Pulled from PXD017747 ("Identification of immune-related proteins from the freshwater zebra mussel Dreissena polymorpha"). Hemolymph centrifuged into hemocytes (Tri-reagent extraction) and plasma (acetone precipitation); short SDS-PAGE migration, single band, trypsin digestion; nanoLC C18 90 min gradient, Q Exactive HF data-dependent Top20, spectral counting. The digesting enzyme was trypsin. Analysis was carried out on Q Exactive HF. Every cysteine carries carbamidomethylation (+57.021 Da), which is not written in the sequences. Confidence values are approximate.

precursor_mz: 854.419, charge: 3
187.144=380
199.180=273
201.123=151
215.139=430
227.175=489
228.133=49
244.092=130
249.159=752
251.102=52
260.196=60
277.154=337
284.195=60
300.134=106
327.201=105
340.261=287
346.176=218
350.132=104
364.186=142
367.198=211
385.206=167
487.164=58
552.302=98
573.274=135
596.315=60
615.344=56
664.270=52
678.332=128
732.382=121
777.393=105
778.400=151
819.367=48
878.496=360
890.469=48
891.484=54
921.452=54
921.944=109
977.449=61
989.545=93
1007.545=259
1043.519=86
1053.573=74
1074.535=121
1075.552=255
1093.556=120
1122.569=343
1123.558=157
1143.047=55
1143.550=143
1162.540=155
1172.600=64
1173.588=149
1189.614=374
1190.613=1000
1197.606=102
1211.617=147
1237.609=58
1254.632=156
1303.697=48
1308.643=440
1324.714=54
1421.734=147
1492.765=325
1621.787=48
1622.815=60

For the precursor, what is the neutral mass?
The value is 2560.235 Da, the product of (m/z − 1.00728) and 3.

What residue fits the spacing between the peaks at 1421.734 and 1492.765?
They sit 71.031 apart, and that matches alanine (A) (residue mass 71.037).

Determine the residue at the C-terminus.
It is lysine (K).

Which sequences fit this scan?
IYSLNEGYEALWDEPTKEYIK
ID confidence: secure
Other possibilities: none close

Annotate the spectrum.
a2: 249.159
y2: 260.196
b2: 277.154
internal PTK: 327.201
b3-H2O: 346.176
internal EGY: 350.132
b3: 364.186
y4: 552.302
y7: 878.496
y15^2: 921.452
y16-NH3^2: 977.449
y8: 1007.545
y9: 1122.569
y19^2: 1143.047
y19^2+i: 1143.550
y10: 1308.643
y11: 1421.734
y12: 1492.765
y13: 1621.787

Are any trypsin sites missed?
The chain stayed uncut after K17, which makes 1.

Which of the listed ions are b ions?
b2 and b3.

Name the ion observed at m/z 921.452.
m/z 921.452 corresponds to y15^2, i.e. the last 15 residues (GYEALWDEPTKEYIK), charge 2+.

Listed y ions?
y2, y4, y7, y8, y9, y10, y11, y12, y13, y15 and y19.